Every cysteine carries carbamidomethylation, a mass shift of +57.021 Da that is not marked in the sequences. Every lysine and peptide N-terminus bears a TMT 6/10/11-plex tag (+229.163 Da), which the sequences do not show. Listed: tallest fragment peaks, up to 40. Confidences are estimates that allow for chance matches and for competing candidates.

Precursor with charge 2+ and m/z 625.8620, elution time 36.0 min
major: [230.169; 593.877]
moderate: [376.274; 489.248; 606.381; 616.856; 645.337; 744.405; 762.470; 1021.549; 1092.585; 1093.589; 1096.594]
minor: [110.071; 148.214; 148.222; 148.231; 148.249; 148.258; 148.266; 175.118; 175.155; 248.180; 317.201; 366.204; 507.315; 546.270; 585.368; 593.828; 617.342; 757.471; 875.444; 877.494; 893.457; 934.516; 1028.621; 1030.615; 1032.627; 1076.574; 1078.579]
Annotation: y1 376.274; y2 507.315; y3 606.381; y5 762.470; y6 877.494; y7 934.516; b1 317.201; b3 489.248; b4 546.270; b5 645.337; b6 744.405; b7 875.444; prec-H2O 2+ 616.856; prec-NH3 2+ 617.342; cleaved tag 230.169
First choice: SGDGVVMK
Chance of being right: 99%
PTMs: only the fixed ones
Calculated monoisotopic mass: 1249.7106 Da
Mass error: -0.9 ppm
Cleavages seen: 7 of 7
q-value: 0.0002
Protein's organism: Felis catus
Measured neutral mass: 1249.709 Da

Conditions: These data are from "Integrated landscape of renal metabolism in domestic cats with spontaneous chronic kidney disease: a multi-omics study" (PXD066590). The sample was obtained from Felis catus. Recorded for this sample: material: kidney cortex. Enzyme used for proteolysis: trypsin. Recorded on Orbitrap Fusion Lumos.